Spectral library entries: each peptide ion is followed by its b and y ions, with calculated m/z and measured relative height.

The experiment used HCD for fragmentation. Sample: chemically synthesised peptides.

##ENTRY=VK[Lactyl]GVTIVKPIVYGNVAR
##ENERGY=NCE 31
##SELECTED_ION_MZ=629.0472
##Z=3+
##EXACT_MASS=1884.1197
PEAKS
(175.119) 165 = y1
(246.156) 30 = y2
(300.192) 442 = b2
(340.180) 5 = y6^2
(345.224) 9 = y3
(357.213) 263 = b3
(385.245) 46 = b7^2
(456.282) 75 = b4
(459.267) 24 = y4
(494.782) 122 = y9^2
(497.818) 6 = b9^2
(516.289) 151 = y5
(557.329) 71 = b5
(558.830) 157 = y10^2
(608.364) 42 = y11^2
(670.413) 79 = b6
(679.352) 278 = y6
(715.430) 119 = y13^2
(764.964) 21 = y14^2
(769.482) 59 = b7
(778.421) 151 = y7
(793.475) 351 = y15^2
(891.505) 84 = y8
(893.533) 150 = y16^2
(897.577) 3 = b8
(988.557) 999 = y9
(1116.652) 133 = y10
(1206.782) 2 = b11
(1215.721) 86 = y11
(1328.805) 17 = y12
(1429.853) 20 = y13
$$$$

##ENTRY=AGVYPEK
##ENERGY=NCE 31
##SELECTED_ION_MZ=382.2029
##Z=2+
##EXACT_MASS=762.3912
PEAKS
(129.066) 258 = b2
(147.113) 173 = y1
(228.134) 169 = b3
(268.639) 47 = y4^2
(276.155) 82 = y2
(318.174) 28 = y5^2
(346.684) 7 = y6^2
(373.208) 999 = y3
(488.250) 4 = b5
(536.271) 779 = y4
(617.293) 3 = b6
(635.340) 188 = y5
(692.361) 442 = y6
$$$$

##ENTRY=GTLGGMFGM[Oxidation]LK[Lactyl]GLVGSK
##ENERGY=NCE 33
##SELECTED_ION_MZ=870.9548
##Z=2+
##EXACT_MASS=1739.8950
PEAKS
(147.113) 393 = y1
(159.076) 187 = b2
(234.145) 170 = y2
(291.166) 999 = y3
(386.203) 135 = b5
(390.235) 552 = y4
(503.319) 106 = y5
(560.340) 811 = y6
(760.456) 462 = y7
(873.540) 282 = y8
(1020.576) 176 = y9
(1077.597) 628 = y10
(1224.666) 499 = y11
(1355.706) 123 = y12
(1412.728) 123 = y13
(1469.749) 167 = y14
$$$$

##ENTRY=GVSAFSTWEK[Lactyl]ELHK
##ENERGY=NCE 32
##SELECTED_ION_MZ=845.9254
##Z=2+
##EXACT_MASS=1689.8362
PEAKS
(147.113) 378 = y1
(157.097) 822 = b2
(244.129) 672 = b3
(284.172) 456 = y2
(315.166) 448 = b4
(397.256) 200 = y3
(462.235) 49 = b5
(521.272) 57 = y7^2
(526.298) 369 = y4
(549.267) 56 = b6
(571.796) 56 = y8^2
(615.312) 150 = y9^2
(650.314) 33 = b7
(688.846) 80 = y10^2
(704.343) 30 = b12^2
(724.364) 70 = y11^2
(726.414) 544 = y5
(767.880) 57 = y12^2
(817.415) 19 = y13^2
(836.394) 23 = b8
(855.457) 499 = y6
(965.436) 23 = b9
(1041.536) 564 = y7
(1142.584) 523 = y8
(1229.616) 999 = y9
(1376.684) 389 = y10
(1407.679) 5 = b12
(1447.722) 63 = y11
(1534.754) 127 = y12
(1544.738) 6 = b13
$$$$

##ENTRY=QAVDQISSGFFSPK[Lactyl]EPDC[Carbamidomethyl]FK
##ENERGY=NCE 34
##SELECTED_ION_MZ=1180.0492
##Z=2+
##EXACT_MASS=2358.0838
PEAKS
(200.103) 797 = b2
(294.181) 515 = y2
(299.171) 999 = b3
(414.198) 899 = b4
(542.257) 487 = b5
$$$$

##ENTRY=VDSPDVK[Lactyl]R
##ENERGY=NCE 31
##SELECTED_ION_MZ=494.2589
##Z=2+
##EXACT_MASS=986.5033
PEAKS
(175.119) 627 = y1
(215.103) 731 = b2
(302.135) 69 = b3
(343.695) 333 = y5^2
(375.235) 41 = y2
(387.211) 68 = y6^2
(474.303) 276 = y3
(589.330) 999 = y4
(613.283) 5 = b6
(686.383) 206 = y5
(773.415) 183 = y6
(888.442) 68 = y7
$$$$

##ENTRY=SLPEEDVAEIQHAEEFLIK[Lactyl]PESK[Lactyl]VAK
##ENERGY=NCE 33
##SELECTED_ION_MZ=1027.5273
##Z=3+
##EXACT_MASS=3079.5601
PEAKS
(147.113) 136 = y1
(201.123) 118 = b2
(218.150) 92 = y2
(298.176) 59 = b3
(317.218) 75 = y3
(427.219) 59 = b4
(517.334) 86 = y4
(604.366) 131 = y5
(733.409) 52 = y6
(830.462) 999 = y7
(831.453) 384 = y13^2
(1030.578) 323 = y8
(1143.662) 174 = y9
(1256.746) 61 = y10
$$$$

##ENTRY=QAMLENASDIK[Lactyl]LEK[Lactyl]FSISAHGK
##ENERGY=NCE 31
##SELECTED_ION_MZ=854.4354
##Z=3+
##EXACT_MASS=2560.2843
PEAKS
(147.113) 999 = y1
(200.103) 897 = b2
(204.134) 277 = y2
(331.143) 317 = b3
(341.193) 833 = y3
(499.262) 865 = y5
(523.785) 246 = y9^2
(573.270) 100 = b5
(588.306) 123 = y10^2
(612.346) 246 = y6
(687.313) 44 = b6
(693.850) 158 = b12^2
(699.378) 553 = y7
(758.350) 21 = b7
(845.382) 281 = b8
(846.447) 637 = y8
(858.962) 36 = y14^2
(995.018) 171 = y17^2
(1046.563) 738 = y9
(1116.081) 79 = y19^2
(1175.605) 738 = y10
(1181.602) 117 = y20^2
(1288.690) 564 = y11
(1488.806) 138 = y12
(1601.890) 97 = y13
(1874.986) 137 = y16
$$$$

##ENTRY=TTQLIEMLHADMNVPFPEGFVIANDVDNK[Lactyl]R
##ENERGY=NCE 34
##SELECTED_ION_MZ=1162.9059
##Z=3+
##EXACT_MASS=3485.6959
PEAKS
(175.119) 190 = y1
(331.161) 135 = b3
(375.235) 62 = y2
(444.245) 130 = b4
(489.278) 420 = y3
(557.329) 43 = b5
(604.305) 133 = y4
(703.373) 332 = y5
(799.389) 59 = b14^2
(817.412) 62 = b7
(818.400) 190 = y6
(823.413) 211 = y14^2
(896.947) 69 = y15^2
(930.496) 85 = b8
(932.443) 428 = y7
(1003.480) 999 = y8
(1067.555) 102 = b9
(1116.564) 817 = y9
(1117.549) 484 = y19^2
(1138.593) 99 = b10
(1215.633) 424 = y10
(1253.620) 172 = b11
(1335.653) 85 = y23^2
(1362.701) 127 = y11
(1384.660) 90 = b12
(1419.723) 290 = y12
(1498.703) 380 = b13
(1499.720) 325 = b27^2
(1597.771) 480 = b14
(1645.818) 393 = y14
(1841.892) 91 = b16
(1889.939) 146 = y16
$$$$

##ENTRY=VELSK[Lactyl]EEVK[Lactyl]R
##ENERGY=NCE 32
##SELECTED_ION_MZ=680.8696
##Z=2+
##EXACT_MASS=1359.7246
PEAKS
(175.119) 999 = y1
(229.118) 765 = b2
(342.202) 75 = b3
(375.235) 170 = y2
(466.756) 35 = y6^2
(474.303) 94 = y3
(566.814) 34 = y8^2
(603.346) 153 = y4
(631.335) 58 = y9^2
(732.389) 300 = y5
(932.505) 60 = y6
(1019.537) 363 = y7
(1132.621) 125 = y8
(1261.663) 59 = y9
$$$$